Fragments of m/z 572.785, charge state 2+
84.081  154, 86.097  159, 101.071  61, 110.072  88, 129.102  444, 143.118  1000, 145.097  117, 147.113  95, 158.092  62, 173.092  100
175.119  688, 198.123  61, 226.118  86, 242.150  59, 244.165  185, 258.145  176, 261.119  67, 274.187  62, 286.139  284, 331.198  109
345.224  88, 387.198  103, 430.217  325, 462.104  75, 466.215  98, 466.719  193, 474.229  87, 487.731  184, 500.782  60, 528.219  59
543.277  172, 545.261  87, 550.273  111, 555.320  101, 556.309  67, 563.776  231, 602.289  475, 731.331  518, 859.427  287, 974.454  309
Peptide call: [+57.0215]-IDKEGASPDR
How sure: 90%
Modifications: carbamidomethylation on the N-terminus; Theoretical neutral mass: 1143.5520 Da; Backbone bonds with an ion: 7 of 9; Precursor neutral mass: 1143.555 Da; Residues the ladder does not order: G5-A6, P8-D9
Fragment ions:
84.081  154 = imm(K-NH3), 86.097  159 = imm(L/I), 101.071  61 = none, 110.072  88 = none, 129.102  444 = none, 143.118  1000 = a1, 145.097  117 = none, 147.113  95 = none, 158.092  62 = y1-NH3, 173.092  100 = none
175.119  688 = y1, 198.123  61 = none, 226.118  86 = none, 242.150  59 = none, 244.165  185 = none, 258.145  176 = a2, 261.119  67 = none, 274.187  62 = none, 286.139  284 = b2, 331.198  109 = none
345.224  88 = none, 387.198  103 = y3, 430.217  325 = y8++, 462.104  75 = none, 466.215  98 = none, 466.719  193 = none, 474.229  87 = y4, 487.731  184 = y9++, 500.782  60 = none, 528.219  59 = none
543.277  172 = b4, 545.261  87 = none, 550.273  111 = none, 555.320  101 = none, 556.309  67 = none, 563.776  231 = p-H2O++, 602.289  475 = y6, 731.331  518 = y7, 859.427  287 = y8, 974.454  309 = y9

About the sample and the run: Sample details: organism: Synechococcus; treatment: uninfected. Cleaved with trypsin. Run on Q Exactive, fragmented with HCD.